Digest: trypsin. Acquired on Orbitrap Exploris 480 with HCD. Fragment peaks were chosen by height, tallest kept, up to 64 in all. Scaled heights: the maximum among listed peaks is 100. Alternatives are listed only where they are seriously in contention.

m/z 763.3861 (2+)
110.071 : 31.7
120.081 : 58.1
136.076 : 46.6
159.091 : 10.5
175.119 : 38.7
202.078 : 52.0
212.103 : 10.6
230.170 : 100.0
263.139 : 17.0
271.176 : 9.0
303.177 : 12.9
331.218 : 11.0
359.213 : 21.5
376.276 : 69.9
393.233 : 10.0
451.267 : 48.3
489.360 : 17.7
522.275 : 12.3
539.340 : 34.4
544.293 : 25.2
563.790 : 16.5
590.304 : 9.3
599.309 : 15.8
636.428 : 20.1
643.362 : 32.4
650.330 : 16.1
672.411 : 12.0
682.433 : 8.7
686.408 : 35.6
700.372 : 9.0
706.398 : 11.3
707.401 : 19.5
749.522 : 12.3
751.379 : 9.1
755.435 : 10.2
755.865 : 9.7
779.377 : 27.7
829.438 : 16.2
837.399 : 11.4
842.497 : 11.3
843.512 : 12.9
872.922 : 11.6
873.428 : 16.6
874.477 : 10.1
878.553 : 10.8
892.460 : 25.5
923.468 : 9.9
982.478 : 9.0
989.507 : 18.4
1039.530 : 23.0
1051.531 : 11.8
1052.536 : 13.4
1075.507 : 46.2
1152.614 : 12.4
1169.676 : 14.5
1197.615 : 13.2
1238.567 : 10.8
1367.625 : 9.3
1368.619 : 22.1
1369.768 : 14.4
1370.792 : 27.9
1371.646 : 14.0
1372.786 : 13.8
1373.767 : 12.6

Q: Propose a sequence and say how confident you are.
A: (tmt)-GQEVWMDYIR, very strong

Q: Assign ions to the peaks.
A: immonium Y = 136.08, immonium W = 159.09, y1 = 175.12, intact tag = 230.17, y2-NH3 = 271.18, y3 = 451.27, b3 = 544.29, b4 = 643.36, b5 = 829.44, y7 = 982.48, b7 = 1075.51, b8 = 1238.57

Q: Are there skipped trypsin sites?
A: No, none.

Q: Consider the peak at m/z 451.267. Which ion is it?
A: Ion: y3. m/z: 451.267. Corresponds to the last 3 residues (YIR), charge 1+.